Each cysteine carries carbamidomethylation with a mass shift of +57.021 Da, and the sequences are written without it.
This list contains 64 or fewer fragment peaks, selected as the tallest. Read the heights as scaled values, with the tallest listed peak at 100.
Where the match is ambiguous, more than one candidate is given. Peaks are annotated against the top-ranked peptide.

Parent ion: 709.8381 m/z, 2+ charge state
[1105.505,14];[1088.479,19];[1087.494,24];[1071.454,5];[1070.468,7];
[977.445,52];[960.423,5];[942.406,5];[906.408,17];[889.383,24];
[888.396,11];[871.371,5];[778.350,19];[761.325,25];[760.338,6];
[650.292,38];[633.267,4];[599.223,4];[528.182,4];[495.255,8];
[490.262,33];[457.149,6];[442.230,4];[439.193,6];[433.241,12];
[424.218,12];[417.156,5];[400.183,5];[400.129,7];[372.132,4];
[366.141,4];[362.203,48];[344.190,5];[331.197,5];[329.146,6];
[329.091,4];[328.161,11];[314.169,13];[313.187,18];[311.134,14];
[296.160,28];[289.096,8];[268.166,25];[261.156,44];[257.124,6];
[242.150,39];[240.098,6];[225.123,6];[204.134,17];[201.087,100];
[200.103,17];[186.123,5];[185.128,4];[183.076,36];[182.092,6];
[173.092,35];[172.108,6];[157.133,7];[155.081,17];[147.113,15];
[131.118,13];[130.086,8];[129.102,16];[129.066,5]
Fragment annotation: 201.087 (b2), 977.445 (y10), 362.203 (y4), 261.156 (y3), 242.150 (internal IQ), 650.292 (y7), 183.076 (b2-H2O), 173.092 (a2), 490.262 (y6), 296.160 (b3-H2O), 761.325 (y8-NH3), 889.383 (y9-NH3), 1087.494 (y11-H2O), 1088.479 (y11-NH3), 778.350 (y8), 313.187 (internal AIQ), 906.408 (y9), 200.103 (internal QA), 204.134 (y2), 129.102 (y1-H2O), 147.113 (y1), 1105.505 (y11), 314.169 (b3), 424.218 (b4-H2O), 433.241 (y5), 888.396 (y9-H2O), 328.161 (internal QAQ), 495.255 (b5-H2O), 289.096 (internal QC), 130.086 (y1-NH3), 157.133 (internal AI-CO), 172.108 (internal QA-CO), 760.338 (y8-H2O), 257.124 (internal QQ), 417.156 (internal QQC), 960.423 (y10-NH3), 129.066 (internal GA), 344.190 (y4-H2O), 186.123 (y2-H2O), 185.128 (internal AI), 442.230 (b4), 633.267 (y7-NH3)
Peptide call: EAIQAQQCGATGGK 0.99
Mods: only the fixed ones | Formula: C56H95N19O22S | Backbone bonds with an ion: 12 of 13 | Neutral mass: 1417.662 Da | Order not shown by the fragments: E1-A2

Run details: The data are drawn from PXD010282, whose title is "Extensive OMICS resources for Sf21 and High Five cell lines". Species in the dataset: Spodoptera frugiperda and Trichoplusia ni. Recorded for this sample: strain: Sf21; material: cells; extract: tryptic peptides, high pH reversed-phase prefractionated; method: MaxQuant Andromeda peak list, HCD FTMS. Proteolysis was carried out with trypsin. These are deconvoluted peaks, so an ion of higher charge, the precursor included, can appear at its 1+ m/z.